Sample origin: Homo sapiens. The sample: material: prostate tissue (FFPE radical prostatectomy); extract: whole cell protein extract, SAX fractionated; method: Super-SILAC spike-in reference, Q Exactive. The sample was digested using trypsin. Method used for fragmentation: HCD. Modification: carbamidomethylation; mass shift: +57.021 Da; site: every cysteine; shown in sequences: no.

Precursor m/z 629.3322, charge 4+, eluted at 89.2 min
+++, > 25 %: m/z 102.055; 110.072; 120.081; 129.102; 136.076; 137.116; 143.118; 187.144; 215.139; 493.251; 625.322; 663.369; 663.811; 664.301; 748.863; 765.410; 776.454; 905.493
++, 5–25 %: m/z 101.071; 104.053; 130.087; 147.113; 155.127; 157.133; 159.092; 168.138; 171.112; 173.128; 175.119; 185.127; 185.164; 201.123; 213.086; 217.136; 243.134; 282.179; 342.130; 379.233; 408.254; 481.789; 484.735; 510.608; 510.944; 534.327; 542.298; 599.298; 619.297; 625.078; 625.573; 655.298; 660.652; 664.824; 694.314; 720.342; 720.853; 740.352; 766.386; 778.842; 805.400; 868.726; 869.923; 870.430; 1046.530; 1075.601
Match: KAVKEEGQDPDEIGIELEATSKK (90%)
Modifications: none | Molecular formula: C107H180N28O41 | Explained intensity: 47% | Source protein: Scaffold attachment factor B2 (SAFB2, Q14151) | Protein positions: 62-84 | Precursor neutral mass: 2513.300 Da
Peak identities:
y1: 147.113
y5: 534.327
y6: 663.369
y7: 776.454
y8: 905.493
y10: 1075.601
y14^2: 765.410
y14^3: 510.608
b9^2: 493.251
b11^2: 599.298
b12^2: 663.811
b14^2: 748.863
b15^2: 805.400
b16^2: 869.923
y1-H2O: 129.102
y1-NH3: 130.087
b3-NH3: 282.179
b9-NH3^2: 484.735
b12-NH3^2: 655.298
b14-NH3^2: 740.352
precursor-NH3^4: 625.078
int(PDE): 342.130
int(PDEIGI): 625.322
Q immonium: 101.071
E immonium: 102.055
y14^3 M+1: 510.944
b16^2 M+1: 870.430